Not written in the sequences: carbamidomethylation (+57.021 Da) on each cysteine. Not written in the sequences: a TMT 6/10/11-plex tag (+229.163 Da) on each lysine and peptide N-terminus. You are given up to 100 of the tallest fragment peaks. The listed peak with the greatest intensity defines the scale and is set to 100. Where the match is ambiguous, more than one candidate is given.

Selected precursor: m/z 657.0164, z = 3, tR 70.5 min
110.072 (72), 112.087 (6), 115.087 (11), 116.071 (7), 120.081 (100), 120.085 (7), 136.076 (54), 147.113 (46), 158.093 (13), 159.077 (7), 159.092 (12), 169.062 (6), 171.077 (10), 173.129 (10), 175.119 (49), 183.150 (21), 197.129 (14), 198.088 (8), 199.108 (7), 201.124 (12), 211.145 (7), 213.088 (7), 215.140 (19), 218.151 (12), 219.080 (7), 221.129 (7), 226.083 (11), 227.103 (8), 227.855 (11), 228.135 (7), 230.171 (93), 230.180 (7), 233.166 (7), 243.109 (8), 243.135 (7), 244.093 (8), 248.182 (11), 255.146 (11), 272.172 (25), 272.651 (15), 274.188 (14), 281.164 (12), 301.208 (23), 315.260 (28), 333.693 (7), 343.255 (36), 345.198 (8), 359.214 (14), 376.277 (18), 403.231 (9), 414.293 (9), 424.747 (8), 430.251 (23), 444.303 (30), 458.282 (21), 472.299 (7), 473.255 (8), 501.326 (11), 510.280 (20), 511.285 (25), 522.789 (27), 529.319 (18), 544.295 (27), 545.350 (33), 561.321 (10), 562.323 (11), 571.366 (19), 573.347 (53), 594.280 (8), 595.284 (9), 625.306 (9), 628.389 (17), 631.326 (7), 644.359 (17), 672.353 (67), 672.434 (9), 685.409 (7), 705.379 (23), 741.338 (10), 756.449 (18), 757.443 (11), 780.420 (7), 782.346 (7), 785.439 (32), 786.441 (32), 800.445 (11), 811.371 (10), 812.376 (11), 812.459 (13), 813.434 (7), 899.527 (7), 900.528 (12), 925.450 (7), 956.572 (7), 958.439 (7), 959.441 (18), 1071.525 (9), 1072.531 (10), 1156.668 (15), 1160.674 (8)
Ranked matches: {"AENQLIIFADDTHPR": 0.99}
Mods: only the fixed ones
Chemical formula: C84[13C]4H138N23[15N]O27
Explained intensity: 39%
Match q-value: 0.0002
Protein: Splicing factor 3B subunit 3 (Sf3b3, Q9W0M7)
Protein positions: 1027-1041
Organism: Drosophila melanogaster
Precursor neutral mass: 1968.027 Da
Residues whose order the peaks leave open: A9-D10, T12-H13
Assignments:
- y1, 175.119
- y2, 272.172
- y4, 510.280
- y5, 625.306
- y7, 811.371
- y8, 958.439
- y9, 1071.525
- b1, 301.208
- b2, 430.251
- b3, 544.295
- b4, 672.353
- b5, 785.439
- y1-NH3, 158.093
- y2-NH3, 255.146
- a4, 644.359
- a5, 757.443
- imm. H, 110.072
- imm. R-NH3, 112.087
- imm. F, 120.081
- tag ion, 230.171
- b5+i, 786.441
- y9+i, 1072.531

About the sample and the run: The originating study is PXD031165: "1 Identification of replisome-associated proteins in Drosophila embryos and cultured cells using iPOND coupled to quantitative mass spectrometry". Organism of origin: Drosophila melanogaster. The sample: extract: iPOND streptavidin pull-down of EdU-labelled nascent chromatin; multiplexed conditions: EdU pulse and thymidine chase replicates. The protein sample was treated with trypsin for digestion. These are HCD spectra.